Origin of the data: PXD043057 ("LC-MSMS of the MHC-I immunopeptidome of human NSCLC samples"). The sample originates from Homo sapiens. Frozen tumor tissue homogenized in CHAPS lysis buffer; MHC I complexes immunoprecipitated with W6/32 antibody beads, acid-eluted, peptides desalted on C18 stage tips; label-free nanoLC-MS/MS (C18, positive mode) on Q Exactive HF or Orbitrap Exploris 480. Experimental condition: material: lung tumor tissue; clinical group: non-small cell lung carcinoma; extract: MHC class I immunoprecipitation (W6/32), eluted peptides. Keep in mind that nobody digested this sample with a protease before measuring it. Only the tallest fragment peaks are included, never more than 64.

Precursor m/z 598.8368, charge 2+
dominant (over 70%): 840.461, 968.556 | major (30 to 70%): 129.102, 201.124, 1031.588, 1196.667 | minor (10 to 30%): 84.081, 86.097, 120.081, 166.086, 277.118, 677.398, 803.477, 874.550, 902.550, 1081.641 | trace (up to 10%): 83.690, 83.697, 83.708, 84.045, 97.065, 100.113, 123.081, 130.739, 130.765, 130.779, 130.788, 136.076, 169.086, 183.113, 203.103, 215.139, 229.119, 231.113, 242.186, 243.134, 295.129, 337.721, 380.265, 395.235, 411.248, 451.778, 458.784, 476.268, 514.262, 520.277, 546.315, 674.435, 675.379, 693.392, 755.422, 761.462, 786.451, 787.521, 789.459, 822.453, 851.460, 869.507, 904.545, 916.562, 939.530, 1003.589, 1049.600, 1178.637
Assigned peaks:
- y1, 166.086
- y2, 295.129
- y5, 677.398
- y6, 840.461
- y7, 968.556
- y8, 1081.641
- b2, 229.119
- b4, 520.277
- b6, 789.459
- b6^2+, 395.235
- b7, 902.550
- b7^2+, 451.778
- b8, 1031.588
- y2-H2O, 277.118
- y6-H2O, 822.453
- y7-NH3^2+, 476.268
- a2, 201.124
- a6, 761.462
- a7, 874.550
- a8, 1003.589
- prec, 1196.667
- int. LE-CO, 215.139
- int. LK, 242.186
- int. LE, 243.134
- E-H2O immonium, 84.045
- K-NH3 immonium, 84.081
- L/I immonium, 86.097
- F immonium, 120.081
- Y immonium, 136.076
Hits:
#1 DLKYRILEF 99%
Modified residues: none
Calculated monoisotopic mass: 1195.6601 Da
Intensity explained: 73%
Backbone bonds with an ion: 7 of 8
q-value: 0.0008
Precursor neutral mass: 1195.659 Da